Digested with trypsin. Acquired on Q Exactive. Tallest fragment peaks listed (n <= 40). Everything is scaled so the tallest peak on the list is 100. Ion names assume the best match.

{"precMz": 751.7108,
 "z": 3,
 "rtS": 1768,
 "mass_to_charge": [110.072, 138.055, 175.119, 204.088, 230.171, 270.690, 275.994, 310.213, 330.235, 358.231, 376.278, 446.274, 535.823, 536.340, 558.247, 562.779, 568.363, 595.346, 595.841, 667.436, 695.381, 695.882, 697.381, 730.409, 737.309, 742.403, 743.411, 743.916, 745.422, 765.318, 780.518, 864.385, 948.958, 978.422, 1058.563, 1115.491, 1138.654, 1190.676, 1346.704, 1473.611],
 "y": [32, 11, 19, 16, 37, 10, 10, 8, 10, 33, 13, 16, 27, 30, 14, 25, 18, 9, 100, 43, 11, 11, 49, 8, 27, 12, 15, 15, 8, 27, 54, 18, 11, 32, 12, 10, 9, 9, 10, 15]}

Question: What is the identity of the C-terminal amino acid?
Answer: Arginine, R.

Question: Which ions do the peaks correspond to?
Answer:
imm. H	110.072
y1	175.119
whole tag	230.171
int. PLV	310.213
a1	330.235
b1	358.231
y9²⁺	558.247
b3	568.363
b4	667.436
b10²⁺	695.381
b10²⁺ isotope	695.882
y12²⁺	737.309
y6	765.318
b5	780.518
y7	864.385
y8	978.422
y9	1115.491
b8	1138.654
y12	1473.611

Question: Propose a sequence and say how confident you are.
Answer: (+229.16)-QPLVLPC(+57.02)THNVC(+57.02)QAC(+57.02)AR
Confidence: confident
Next best: none close

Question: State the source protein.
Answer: Tripartite motif-containing protein 46 (Trim46, Q7TNM2), residues 42 to 58.

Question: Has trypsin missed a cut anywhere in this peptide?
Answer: Missed cleavages: none.

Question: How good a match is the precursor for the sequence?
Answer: Calc. m/z 751.7133, error -3.3 ppm.